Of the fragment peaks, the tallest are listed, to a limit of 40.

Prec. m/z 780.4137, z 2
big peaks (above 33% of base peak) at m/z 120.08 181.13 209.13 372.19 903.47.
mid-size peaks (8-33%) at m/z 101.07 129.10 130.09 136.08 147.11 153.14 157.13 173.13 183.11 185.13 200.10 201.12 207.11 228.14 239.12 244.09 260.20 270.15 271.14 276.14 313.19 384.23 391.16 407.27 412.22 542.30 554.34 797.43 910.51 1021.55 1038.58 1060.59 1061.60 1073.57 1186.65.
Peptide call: LSSSFQLNEFFIK
Estimated probability: 99%
Molecular formula: C74H110N16O21
Cleavages seen: 8 of 12
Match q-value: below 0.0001
Protein match: FG-nucleoporin (NUP49, A0A1D8PFQ0)
Residues: 367-379
Taxon: Candida albicans
Observed mass: 1558.813 Da
Ions assigned:
101.07 → Imm-Q
120.08 → Imm-F
129.10 → y1-H2O
130.09 → y1-NH3
147.11 → y1
173.13 → a2
183.11 → b2-H2O
201.12 → b2
260.20 → y2
270.15 → b3-H2O
391.16 → int NEF
407.27 → y3
554.34 → y4
797.43 → y6
910.51 → y7
1021.55 → y8-NH3
1038.58 → y8

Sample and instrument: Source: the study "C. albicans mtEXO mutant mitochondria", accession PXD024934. Origin (species): Candida albicans. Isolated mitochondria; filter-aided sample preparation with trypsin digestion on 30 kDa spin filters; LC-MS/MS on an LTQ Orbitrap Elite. Sample details: material: isolated mitochondria; extract: FASP trypsin digest. Proteolysis: trypsin. Which instrument and fragmentation? LTQ Orbitrap Elite and HCD.